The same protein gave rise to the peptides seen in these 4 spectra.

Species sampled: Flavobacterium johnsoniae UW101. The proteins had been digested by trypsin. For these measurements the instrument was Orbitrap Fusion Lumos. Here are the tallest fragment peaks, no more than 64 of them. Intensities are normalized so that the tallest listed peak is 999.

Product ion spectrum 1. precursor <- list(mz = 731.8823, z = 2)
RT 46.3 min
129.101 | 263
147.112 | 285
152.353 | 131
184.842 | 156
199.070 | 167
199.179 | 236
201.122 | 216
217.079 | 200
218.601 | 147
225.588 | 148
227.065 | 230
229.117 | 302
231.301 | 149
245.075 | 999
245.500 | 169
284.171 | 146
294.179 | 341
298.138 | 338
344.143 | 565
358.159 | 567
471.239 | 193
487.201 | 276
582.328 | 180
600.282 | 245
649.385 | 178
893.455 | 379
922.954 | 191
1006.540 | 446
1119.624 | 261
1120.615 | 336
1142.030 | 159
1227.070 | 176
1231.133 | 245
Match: EDVLLEDIEIFK
Reliability: 99%
Fragment matches: 147.11: y1, 294.18: y2, 649.39: y5, 893.46: y7, 1006.54: y8, 1119.62: y9, 245.08: b2, 344.14: b3, 129.10: y1-H2O, 227.07: b2-H2O, 217.08: a2, 201.12: internal-DI-CO, 229.12: internal-DI, 358.16: internal-LED, 471.24: internal-LLED, 487.20: internal-EDIE

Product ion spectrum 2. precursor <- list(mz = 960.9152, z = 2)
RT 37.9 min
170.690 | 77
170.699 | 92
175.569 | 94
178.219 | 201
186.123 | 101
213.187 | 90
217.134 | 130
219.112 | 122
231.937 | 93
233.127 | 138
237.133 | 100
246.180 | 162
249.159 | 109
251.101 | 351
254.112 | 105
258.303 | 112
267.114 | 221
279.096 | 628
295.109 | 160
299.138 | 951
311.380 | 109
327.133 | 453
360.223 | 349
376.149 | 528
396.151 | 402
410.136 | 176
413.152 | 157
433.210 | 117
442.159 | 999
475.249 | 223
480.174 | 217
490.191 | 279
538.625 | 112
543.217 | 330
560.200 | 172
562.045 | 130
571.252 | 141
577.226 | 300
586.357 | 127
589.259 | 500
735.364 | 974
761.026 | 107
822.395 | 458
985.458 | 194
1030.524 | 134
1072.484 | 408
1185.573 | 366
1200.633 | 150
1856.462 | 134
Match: YYDYMLSYSPYDNVK
Reliability: 99%
Fragment matches: 246.18: y2, 360.22: y3, 475.25: y4, 735.36: y6, 822.40: y7, 985.46: y8, 1072.48: y9, 1185.57: y10, 327.13: b2, 442.16: b3, 299.14: a2, 251.10: internal-SY, 267.11: internal-YM-CO, 279.10: internal-YD, 295.11: internal-YM, 376.15: internal-PYD, 410.14: internal-DYM, 490.19: internal-PYDN, 589.26: internal-PYDNV

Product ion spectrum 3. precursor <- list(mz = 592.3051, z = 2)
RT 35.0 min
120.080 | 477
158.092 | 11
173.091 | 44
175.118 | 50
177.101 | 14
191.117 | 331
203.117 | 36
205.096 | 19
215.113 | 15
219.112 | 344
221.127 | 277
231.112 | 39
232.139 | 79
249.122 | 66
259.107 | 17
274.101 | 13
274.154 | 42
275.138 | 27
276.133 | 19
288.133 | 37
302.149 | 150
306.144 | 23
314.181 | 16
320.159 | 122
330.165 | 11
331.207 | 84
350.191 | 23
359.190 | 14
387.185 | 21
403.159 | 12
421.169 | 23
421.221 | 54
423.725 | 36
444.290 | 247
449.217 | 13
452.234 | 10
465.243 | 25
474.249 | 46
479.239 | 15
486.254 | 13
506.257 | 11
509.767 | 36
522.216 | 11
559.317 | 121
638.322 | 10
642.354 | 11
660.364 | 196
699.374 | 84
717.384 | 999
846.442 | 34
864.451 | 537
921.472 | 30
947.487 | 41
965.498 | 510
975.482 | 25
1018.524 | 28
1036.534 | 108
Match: FATFGTDIVGR
Reliability: 99%
Fragment matches: 175.12: y1, 232.14: y2, 331.21: y3, 444.29: y4, 559.32: y5, 660.36: y6, 717.38: y7, 864.45: y8, 965.50: y9, 1036.53: y10, 219.11: b2, 320.16: b3, 158.09: y1-NH3, 215.11: y2-NH3, 314.18: y3-NH3, 642.35: y6-H2O, 699.37: y7-H2O, 350.19: y7-H2O++, 846.44: y8-H2O, 423.73: y8-H2O++, 947.49: y9-H2O, 474.25: y9-H2O++, 1018.52: y10-H2O, 509.77: y10-H2O++, 302.15: b3-H2O, 449.22: b4-H2O, 191.12: a2, 173.09: internal-AT, 177.10: internal-FG-CO, 205.10: internal-FG, 221.13: internal-TF-CO, 231.11: internal-TF-H2O, 249.12: internal-TF, 274.10: internal-GTD, 288.13: internal-TFG-H2O, 306.14: internal-TFG, 330.17: internal-TDI, 387.19: internal-GTDI, 421.17: internal-FGTD, 120.08: immonium F

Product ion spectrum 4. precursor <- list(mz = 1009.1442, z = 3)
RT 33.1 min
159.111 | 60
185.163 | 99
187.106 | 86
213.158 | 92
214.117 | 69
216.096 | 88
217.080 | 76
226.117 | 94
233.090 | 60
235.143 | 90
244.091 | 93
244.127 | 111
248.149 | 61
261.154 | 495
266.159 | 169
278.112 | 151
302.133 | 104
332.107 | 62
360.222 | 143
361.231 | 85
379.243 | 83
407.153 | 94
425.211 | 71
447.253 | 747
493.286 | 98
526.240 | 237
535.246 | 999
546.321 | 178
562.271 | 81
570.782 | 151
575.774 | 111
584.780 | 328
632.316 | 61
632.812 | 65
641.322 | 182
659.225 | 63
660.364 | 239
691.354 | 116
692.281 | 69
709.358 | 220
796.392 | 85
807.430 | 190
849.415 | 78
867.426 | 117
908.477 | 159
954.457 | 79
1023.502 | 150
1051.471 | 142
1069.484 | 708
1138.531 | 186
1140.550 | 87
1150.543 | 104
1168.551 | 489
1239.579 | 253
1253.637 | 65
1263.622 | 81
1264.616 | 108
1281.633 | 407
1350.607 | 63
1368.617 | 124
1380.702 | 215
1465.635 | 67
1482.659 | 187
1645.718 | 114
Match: HKLNTDSASDVLVYNETDDTFNVSVNK
Reliability: 99%
Fragment matches: 261.15: y2, 360.22: y3, 447.25: y4, 546.32: y5, 660.36: y6, 807.43: y7, 908.48: y8, 1023.50: y9, 1138.53: y10, 1239.58: y11, 1368.62: y12, 1482.66: y13, 1645.72: y14, 266.16: b2, 379.24: b3, 493.29: b4, 709.36: b6, 796.39: b7, 867.43: b8, 954.46: b9, 1069.48: b10, 535.25: b10++, 1168.55: b11, 584.78: b11++, 1281.63: b12, 641.32: b12++, 1380.70: b13, 244.13: y2-NH3, 1350.61: y12-H2O, 1465.64: y13-NH3, 248.15: b2-H2O, 361.23: b3-H2O, 691.35: b6-H2O, 849.42: b8-H2O, 425.21: b8-H2O++, 1051.47: b10-H2O, 526.24: b10-H2O++, 1150.54: b11-H2O, 575.77: b11-H2O++, 1263.62: b12-H2O, 1264.62: b12-NH3, 632.32: b12-H2O++, 632.81: b12-NH3++, 1140.55: a11, 1253.64: a12, 159.11: internal-VS-CO, 185.16: internal-VL-CO, 187.11: internal-VS, 213.16: internal-VL, 214.12: internal-NV, 216.10: internal-NT, 217.08: internal-TD, 244.09: internal-NE, 278.11: internal-YN, 302.13: internal-SDV, 332.11: internal-TDD, 407.15: internal-YNE

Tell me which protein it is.
Proline-specific endopeptidase (Fjoh_2556, A5FGU1).

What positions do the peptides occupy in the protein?
FATFGTDIVGR (141-151), HKLNTDSASDVLVYNETDDTFNVSVNK (205-231), EDVLLEDIEIFK (318-329), YYDYMLSYSPYDNVK (594-608).

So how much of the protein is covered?
A total of 65 of 686 residues (9%).